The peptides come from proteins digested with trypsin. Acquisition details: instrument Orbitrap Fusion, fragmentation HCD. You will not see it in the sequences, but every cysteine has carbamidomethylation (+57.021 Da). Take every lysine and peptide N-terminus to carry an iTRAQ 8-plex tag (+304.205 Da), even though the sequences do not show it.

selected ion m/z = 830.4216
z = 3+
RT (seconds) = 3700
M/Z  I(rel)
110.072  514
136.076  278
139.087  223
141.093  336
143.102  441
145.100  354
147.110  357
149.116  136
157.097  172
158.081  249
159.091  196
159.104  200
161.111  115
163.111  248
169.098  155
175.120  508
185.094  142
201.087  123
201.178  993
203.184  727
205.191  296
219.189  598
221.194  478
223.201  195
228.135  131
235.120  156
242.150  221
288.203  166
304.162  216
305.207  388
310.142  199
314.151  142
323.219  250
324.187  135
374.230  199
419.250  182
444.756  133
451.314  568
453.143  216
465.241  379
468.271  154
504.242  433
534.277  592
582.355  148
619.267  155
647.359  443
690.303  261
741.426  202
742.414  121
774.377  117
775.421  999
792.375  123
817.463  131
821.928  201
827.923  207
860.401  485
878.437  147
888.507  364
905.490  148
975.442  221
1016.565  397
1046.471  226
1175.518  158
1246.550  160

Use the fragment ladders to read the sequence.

The neutral mass calculated from the precursor m/z 830.4216 and charge 3+ is 2488.243 Da.

y series, C-terminal residue first, counted from water plus a proton (19.018):
y1 175.120: +156.102 = R
y2 304.162: +129.042 = E
y4 504.242: +200.080 = a gap consistent with A + E
y5 619.267: +115.025 = D
y6 690.303: +71.036 = A
y8 860.401: +170.098 = a gap consistent with A + V, or G + L/I
y9 975.442: +115.041 = D
y10 1046.471: +71.029 = A
y11 1175.518: +129.047 = E
y12 1246.550: +71.032 = A
How far from the last y ion to MH+? 1242.70 = a gap that this step does not resolve

b ions in order from the N-terminus, measured from a proton (1.007):
b1 419.250: +418.243 = N with the terminal +304.21
b2 534.277: +115.027 = D
b3 647.359: +113.082 = L/I
b4 775.421: +128.062 = Q
b5 888.507: +113.086 = L/I
b6 1016.565: +128.058 = Q

The complement of y 1246.550 lies 227.14 from b 1016.565: a gap consistent with A + R, or L/I + N, or Q + V

Putting the steps together: NDLQLQ<227.14>AEAD<170.098>AD<200.080>ER. This is not a full sequence. L stands for leucine or isoleucine, which have the same mass.

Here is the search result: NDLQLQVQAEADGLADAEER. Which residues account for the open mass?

227.14 Da is VQ, whose residues add up to 227.127.
170.098 Da is GL, whose residues add up to 170.106.
200.080 Da is AE, whose residues add up to 200.080.
Its calculated mass is 2488.235 Da, and the precursor gives 2488.243.

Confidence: 0.99
Assignments: y1 (175.120) | y2 (304.162) | y4 (504.242) | y5 (619.267) | y5^2 (310.142) | y6 (690.303) | y8 (860.401) | y9 (975.442) | y10 (1046.471) | y11 (1175.518) | y12 (1246.550) | b1 (419.250) | b2 (534.277) | b3 (647.359) | b4 (775.421) | b5 (888.507) | b6 (1016.565) | y15-18^2 (792.375) | GLA internal (242.150)